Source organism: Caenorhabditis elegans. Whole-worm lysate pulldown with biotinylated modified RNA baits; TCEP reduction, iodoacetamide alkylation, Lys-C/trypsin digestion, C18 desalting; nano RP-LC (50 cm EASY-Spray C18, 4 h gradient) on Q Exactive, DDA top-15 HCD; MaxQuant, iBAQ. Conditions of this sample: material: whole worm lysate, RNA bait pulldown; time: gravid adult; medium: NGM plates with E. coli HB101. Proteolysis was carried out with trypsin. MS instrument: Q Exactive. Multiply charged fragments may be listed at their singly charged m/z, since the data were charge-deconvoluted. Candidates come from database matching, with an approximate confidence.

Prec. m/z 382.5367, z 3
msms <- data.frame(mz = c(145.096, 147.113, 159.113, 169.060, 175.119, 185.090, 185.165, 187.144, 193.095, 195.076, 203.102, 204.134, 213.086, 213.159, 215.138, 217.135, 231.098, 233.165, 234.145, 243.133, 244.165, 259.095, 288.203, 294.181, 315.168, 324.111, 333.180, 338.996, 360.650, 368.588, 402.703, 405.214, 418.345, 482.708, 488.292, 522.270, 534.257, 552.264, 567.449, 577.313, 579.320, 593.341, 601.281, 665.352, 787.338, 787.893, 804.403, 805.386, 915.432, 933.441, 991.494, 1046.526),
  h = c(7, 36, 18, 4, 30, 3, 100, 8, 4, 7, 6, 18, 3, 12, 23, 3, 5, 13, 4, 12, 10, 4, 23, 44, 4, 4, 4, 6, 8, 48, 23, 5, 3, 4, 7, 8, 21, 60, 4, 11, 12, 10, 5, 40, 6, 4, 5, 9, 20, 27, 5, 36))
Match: VLEWREEGK
ID confidence: 0.99
Chemical formula: C51H80N14O16; Explained intensity: 36%; Cleavages seen: 6 of 8; Species: Caenorhabditis elegans; Observed mass: 1144.588 Da; Order not fixed by the main ion series: W4-E6
Explained peaks:
y(1)+	147.113
y(2)+	204.134
y(3)+	333.180
y(6)+	804.403
y(6)++	402.703
y(7)+	933.441
y(8)+	1046.526
b(2)+	213.159
y(3)-H2O+	315.168
y(7)-H2O+	915.432
a(2)+	185.165